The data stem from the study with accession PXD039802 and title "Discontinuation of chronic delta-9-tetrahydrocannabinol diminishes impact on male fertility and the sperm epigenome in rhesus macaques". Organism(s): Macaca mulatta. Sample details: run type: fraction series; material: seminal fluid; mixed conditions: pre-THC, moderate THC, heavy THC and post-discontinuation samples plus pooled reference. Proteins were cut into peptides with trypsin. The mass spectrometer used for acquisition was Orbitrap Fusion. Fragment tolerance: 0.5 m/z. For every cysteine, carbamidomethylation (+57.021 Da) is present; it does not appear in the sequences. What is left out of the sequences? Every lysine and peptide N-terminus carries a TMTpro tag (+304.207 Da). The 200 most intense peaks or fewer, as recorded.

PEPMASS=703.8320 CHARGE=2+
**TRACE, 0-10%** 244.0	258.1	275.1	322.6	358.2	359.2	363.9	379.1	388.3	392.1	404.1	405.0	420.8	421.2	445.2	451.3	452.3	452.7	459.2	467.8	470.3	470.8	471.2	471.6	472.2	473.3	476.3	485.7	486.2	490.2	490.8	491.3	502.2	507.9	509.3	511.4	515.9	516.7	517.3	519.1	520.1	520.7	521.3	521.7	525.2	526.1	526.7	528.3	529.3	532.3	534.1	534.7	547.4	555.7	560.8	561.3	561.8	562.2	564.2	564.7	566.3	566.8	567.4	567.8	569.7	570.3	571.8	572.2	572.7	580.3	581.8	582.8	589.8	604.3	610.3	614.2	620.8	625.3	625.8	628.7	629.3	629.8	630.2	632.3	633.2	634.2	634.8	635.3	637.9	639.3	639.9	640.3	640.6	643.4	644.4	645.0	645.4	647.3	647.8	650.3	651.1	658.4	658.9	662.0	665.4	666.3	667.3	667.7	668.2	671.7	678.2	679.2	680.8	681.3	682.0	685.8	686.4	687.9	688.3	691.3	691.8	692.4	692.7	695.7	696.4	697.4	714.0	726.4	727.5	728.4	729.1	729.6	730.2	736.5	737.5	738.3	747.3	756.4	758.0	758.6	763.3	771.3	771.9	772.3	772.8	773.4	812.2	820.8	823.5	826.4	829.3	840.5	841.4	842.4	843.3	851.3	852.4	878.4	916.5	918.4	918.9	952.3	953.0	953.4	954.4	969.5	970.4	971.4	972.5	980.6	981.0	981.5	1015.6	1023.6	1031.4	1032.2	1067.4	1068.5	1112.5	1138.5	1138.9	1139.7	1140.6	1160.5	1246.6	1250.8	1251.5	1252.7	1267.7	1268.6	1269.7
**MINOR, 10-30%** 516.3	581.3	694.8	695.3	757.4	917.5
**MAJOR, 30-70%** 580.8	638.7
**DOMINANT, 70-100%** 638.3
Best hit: SHDLCNEDL (99%)
Monoisotopic mass: 1405.6468 Da; Precursor mass error: +1.9 ppm; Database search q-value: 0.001; Measured neutral mass: 1405.649 Da
Labelled peaks: 490.2: y4; 516.3: b6^2+; 529.3: b2; 580.8: b7^2+; 632.3: y5-H2O; 633.2: y5-H2O isotope; 638.3: b8^2+; 644.4: b3; 650.3: y5; 651.1: y5 isotope; 694.8: parent-H2O^2+; 757.4: b4; 763.3: y6; 917.5: b5; 918.4: b5 isotope; 1031.4: b6